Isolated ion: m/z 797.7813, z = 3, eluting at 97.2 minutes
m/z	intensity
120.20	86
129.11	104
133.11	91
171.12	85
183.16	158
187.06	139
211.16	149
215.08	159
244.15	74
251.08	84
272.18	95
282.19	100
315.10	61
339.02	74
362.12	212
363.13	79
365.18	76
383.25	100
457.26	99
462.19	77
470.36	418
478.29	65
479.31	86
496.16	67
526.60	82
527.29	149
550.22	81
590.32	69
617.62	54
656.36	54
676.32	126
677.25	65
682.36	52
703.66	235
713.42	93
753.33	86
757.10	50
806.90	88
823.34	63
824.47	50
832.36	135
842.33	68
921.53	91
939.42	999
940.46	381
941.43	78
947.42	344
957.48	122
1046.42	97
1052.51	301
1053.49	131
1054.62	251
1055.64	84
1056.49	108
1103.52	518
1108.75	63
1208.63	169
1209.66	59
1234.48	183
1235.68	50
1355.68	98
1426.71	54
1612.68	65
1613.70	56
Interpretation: IGIPLATIGEAFGVLPEGHTLSAK - 90%
Calculated mass: 2390.3209 Da
Mass error: +0.5 ppm
Bond coverage: 11 of 23
Order taken from the database: I1-G2, P4-I8, G9-E10, G13-V14, H19-K24
Fragment ions:
120.20	86	imm F
129.11	104	y1-H2O+
133.11	91	unassigned
171.12	85	b2+
183.16	158	unassigned
187.06	139	unassigned
211.16	149	unassigned
215.08	159	unassigned
244.15	74	unassigned
251.08	84	unassigned
272.18	95	unassigned
282.19	100	unassigned
315.10	61	unassigned
339.02	74	unassigned
362.12	212	unassigned
363.13	79	unassigned
365.18	76	unassigned
383.25	100	unassigned
457.26	99	unassigned
462.19	77	unassigned
470.36	418	y9++
478.29	65	unassigned
479.31	86	unassigned
496.16	67	unassigned
526.60	82	y10++
527.29	149	unassigned
550.22	81	unassigned
590.32	69	unassigned
617.62	54	unassigned
656.36	54	y6+
676.32	126	unassigned
677.25	65	unassigned
682.36	52	unassigned
703.66	235	y21+++
713.42	93	y7+
753.33	86	unassigned
757.10	50	unassigned
806.90	88	y16++
823.34	63	unassigned
824.47	50	unassigned
832.36	135	unassigned
842.33	68	y8+
921.53	91	y9-H2O+
939.42	999	y9+
940.46	381	y9+ 13C
941.43	78	unassigned
947.42	344	b10-H2O+
957.48	122	unassigned
1046.42	97	unassigned
1052.51	301	y10+
1053.49	131	y10+ 13C
1054.62	251	y21++
1055.64	84	unassigned
1056.49	108	unassigned
1103.52	518	unassigned
1108.75	63	unassigned
1208.63	169	y12+
1209.66	59	y12+ 13C
1234.48	183	unassigned
1235.68	50	unassigned
1355.68	98	y13+
1426.71	54	y14+
1612.68	65	y16+
1613.70	56	y16+ 13C

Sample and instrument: Digestion enzyme: trypsin. How were the spectra acquired? On Orbitrap Fusion, using HCD. MS2 resolution: low (0.5 m/z tolerance).